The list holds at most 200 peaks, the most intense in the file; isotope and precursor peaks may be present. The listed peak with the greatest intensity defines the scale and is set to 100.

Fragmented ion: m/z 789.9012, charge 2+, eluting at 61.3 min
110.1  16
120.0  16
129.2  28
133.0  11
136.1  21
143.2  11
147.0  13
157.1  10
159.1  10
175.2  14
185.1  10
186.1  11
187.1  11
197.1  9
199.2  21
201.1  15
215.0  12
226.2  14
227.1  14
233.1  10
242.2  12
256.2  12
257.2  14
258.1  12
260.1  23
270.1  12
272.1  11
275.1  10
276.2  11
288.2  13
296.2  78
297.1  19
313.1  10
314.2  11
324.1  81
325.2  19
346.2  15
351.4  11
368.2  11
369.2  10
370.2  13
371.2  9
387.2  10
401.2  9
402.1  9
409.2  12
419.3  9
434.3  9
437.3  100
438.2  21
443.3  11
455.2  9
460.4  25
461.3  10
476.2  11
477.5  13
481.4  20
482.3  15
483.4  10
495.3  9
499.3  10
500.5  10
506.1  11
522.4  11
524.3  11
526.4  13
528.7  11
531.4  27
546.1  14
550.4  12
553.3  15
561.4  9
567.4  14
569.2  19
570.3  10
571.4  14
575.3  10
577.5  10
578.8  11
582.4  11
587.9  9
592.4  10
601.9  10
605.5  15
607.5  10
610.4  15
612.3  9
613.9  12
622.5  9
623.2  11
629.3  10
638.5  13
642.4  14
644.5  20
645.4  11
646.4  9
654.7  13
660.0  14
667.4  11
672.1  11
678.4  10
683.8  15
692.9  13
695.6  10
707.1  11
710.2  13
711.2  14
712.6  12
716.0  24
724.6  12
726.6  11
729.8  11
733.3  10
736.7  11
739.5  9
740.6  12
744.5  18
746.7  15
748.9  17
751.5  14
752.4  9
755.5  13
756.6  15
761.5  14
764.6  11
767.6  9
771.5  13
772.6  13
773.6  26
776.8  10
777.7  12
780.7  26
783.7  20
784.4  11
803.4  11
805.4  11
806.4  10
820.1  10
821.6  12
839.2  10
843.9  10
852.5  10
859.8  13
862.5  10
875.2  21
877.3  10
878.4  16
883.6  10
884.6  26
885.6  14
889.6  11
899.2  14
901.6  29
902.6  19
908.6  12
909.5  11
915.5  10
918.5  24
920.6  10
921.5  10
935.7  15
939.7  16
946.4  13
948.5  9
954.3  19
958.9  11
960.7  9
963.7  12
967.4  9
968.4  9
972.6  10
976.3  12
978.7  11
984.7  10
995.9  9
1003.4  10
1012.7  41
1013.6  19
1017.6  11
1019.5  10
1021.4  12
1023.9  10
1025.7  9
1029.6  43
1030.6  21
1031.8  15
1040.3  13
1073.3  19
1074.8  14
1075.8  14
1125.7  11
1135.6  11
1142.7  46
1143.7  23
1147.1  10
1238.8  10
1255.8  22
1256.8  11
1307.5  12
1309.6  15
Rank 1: C[Carbamidomethyl]YLLQQELANAQK (prob. 0.99)
Modifications: carbamidomethylation on C1 | Elemental formula: C68H111N19O22S | Theoretical neutral mass: 1577.7872 Da | Bonds covered: 9 of 12 | Protein: Uncharacterized protein (TGME49_221390, S8GJE3) | Protein positions: 448-460 | Measured neutral mass: 1577.788 Da | Order not fixed by the main ion series: C1-Y2, A11-K13
Fragment matches:
m/z 346.2: y3
m/z 460.4: y4
m/z 531.4: y5
m/z 644.5: y6
m/z 773.6: y7
m/z 901.6: y8
m/z 1029.6: y9
m/z 1142.7: y10
m/z 1255.8: y11
m/z 324.1: b2
m/z 437.3: b3
m/z 550.4: b4
m/z 678.4: b5
m/z 129.2: y1-H2O
m/z 257.2: y2-H2O
m/z 1012.7: y9-NH3
m/z 419.3: b3-H2O
m/z 918.5: b7-NH3
m/z 296.2: a2
m/z 522.4: a4
m/z 136.1: immonium Y
m/z 438.2: b3 iso1
m/z 461.3: y4 iso1
m/z 645.4: y6 iso1
m/z 902.6: y8 iso1
m/z 1013.6: y9-NH3 iso1
m/z 1143.7: y10 iso1
m/z 1256.8: y11 iso1

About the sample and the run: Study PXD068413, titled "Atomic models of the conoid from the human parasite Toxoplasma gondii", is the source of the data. The sample was prepared from Toxoplasma gondii. The sample was digested using trypsin. Instrument = Orbitrap Eclipse. Low-resolution MS/MS; allow 0.5 m/z on fragment masses.